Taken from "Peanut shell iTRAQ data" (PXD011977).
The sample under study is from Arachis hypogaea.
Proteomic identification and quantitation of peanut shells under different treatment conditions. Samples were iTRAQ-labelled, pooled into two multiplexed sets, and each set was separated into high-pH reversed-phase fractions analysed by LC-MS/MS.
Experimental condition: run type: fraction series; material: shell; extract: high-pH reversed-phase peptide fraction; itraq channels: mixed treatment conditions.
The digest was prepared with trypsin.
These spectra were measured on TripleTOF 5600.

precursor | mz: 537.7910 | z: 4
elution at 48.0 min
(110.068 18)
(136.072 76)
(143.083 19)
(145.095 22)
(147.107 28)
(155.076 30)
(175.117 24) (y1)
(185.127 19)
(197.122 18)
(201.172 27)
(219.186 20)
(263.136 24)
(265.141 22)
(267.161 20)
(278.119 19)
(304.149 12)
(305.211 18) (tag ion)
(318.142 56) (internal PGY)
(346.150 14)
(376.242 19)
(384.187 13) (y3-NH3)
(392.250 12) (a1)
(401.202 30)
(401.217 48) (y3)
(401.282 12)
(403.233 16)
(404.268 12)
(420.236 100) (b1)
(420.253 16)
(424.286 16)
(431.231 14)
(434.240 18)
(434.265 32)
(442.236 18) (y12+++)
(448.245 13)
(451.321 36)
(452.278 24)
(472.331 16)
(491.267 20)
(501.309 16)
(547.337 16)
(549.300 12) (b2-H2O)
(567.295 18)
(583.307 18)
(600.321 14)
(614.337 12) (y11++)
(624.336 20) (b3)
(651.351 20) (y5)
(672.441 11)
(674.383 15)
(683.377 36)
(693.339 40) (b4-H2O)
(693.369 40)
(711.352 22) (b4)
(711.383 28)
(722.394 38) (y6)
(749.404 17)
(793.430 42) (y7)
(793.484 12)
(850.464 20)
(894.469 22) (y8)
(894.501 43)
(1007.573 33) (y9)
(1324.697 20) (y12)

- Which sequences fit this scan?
  [iTRAQ8plex]-DFGSIPGYLTAALHPER
Reliability: 99%

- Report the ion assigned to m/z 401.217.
  The identity of the m/z 401.217 peak is y3: the last 3 residues (PER), charge 1+.

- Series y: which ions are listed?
  y1, y3, y5, y6, y7, y8, y9, y11 and y12.